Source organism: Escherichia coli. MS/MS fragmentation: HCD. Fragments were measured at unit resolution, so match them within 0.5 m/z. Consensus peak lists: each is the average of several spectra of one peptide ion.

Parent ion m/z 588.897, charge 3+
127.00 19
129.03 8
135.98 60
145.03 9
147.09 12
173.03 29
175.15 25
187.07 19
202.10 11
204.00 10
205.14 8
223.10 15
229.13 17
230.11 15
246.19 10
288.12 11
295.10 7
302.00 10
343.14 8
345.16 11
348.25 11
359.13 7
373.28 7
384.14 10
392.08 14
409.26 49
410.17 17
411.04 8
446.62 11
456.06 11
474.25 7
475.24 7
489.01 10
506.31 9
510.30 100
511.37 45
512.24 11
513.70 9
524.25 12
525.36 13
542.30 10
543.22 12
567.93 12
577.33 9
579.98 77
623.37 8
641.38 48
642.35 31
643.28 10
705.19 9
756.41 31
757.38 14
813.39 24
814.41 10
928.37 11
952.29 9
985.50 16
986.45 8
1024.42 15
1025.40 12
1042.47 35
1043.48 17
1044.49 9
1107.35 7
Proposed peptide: GN[Deamidated]GENSYGGN[Deamidated]GDMTYAR (almost certain)
Intensity explained: 60% | Source protein: Outer membrane porin F (ompF, P02931) | Protein's organism: Escherichia coli | Order not shown by the fragments: G1-N2, G3-E4, N5-Y7
Peak identities:
135.98,imm(Y)
145.03,a2
173.03,b2
175.15,y1
202.10,a3
229.13,y2-NH3
246.19,y2
359.13,b4
409.26,y3
410.17,y3 M+1
510.30,y4
511.37,y4 M+1
542.30,b6-H2O
543.22,b6-NH3
623.37,y5-H2O
641.38,y5
705.19,b7-H2O
756.41,y6
757.38,y6 M+1
813.39,y7
814.41,y7 M+1
928.37,y8
952.29,b10
985.50,y9
986.45,y9 M+1
1024.42,y10-H2O
1025.40,y10-H2O M+1
1042.47,y10
1043.48,y10 M+1
1107.35,b12-NH3